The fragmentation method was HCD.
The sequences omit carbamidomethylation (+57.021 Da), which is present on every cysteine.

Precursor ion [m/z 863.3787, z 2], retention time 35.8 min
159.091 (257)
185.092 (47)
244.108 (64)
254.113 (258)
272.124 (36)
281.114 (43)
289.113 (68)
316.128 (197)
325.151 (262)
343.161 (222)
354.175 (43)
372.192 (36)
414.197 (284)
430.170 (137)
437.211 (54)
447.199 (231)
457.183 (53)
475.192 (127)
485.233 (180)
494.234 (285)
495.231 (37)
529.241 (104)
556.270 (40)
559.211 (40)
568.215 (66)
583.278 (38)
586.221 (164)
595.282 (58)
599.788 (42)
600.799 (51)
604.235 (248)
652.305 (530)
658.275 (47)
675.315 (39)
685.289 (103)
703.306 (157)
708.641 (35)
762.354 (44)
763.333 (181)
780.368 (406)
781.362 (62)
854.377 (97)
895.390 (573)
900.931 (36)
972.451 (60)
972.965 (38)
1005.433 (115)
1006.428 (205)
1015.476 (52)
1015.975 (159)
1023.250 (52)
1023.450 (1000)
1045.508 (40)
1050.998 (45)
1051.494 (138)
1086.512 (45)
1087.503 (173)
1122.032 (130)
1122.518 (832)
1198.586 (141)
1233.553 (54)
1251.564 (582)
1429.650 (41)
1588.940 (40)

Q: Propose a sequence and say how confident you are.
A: SSGGWEVQDQGTGRFD
How sure: 0.99

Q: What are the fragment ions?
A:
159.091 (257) immonium W
185.092 (47) unassigned
244.108 (64) GW internal
254.113 (258) unassigned
272.124 (36) unassigned
281.114 (43) y2
289.113 (68) b4
316.128 (197) WE internal
325.151 (262) unassigned
343.161 (222) VQD internal
354.175 (43) unassigned
372.192 (36) unassigned
414.197 (284) unassigned
430.170 (137) GGWE internal
437.211 (54) y3
447.199 (231) a5
457.183 (53) b5-H2O
475.192 (127) b5
485.233 (180) unassigned
494.234 (285) y4
495.231 (37) unassigned
529.241 (104) unassigned
556.270 (40) unassigned
559.211 (40) unassigned
568.215 (66) unassigned
583.278 (38) unassigned
586.221 (164) b6-H2O
595.282 (58) y5
599.788 (42) unassigned
600.799 (51) unassigned
604.235 (248) b6
652.305 (530) y6
658.275 (47) unassigned
675.315 (39) a7
685.289 (103) b7-H2O
703.306 (157) b7
708.641 (35) unassigned
762.354 (44) y7-H2O
763.333 (181) y7-NH3
780.368 (406) y7
781.362 (62) unassigned
854.377 (97) p-H2O++
895.390 (573) y8
900.931 (36) unassigned
972.451 (60) unassigned
972.965 (38) unassigned
1005.433 (115) y9-H2O
1006.428 (205) y9-NH3
1015.476 (52) unassigned
1015.975 (159) unassigned
1023.250 (52) unassigned
1023.450 (1000) y9
1045.508 (40) unassigned
1050.998 (45) unassigned
1051.494 (138) unassigned
1086.512 (45) unassigned
1087.503 (173) unassigned
1122.032 (130) unassigned
1122.518 (832) y10
1198.586 (141) unassigned
1233.553 (54) y11-H2O
1251.564 (582) y11
1429.650 (41) unassigned
1588.940 (40) unassigned

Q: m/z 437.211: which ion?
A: Ion: y3. m/z: 437.211. Corresponds to the last 3 residues (RFD), charge 1+.

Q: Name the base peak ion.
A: m/z 1023.450: y9, the last 9 residues (QDQGTGRFD), charge 1+.

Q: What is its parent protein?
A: Kinesin-like protein KIF6 (KIF6, Q6ZMV9), residues 727 to 742.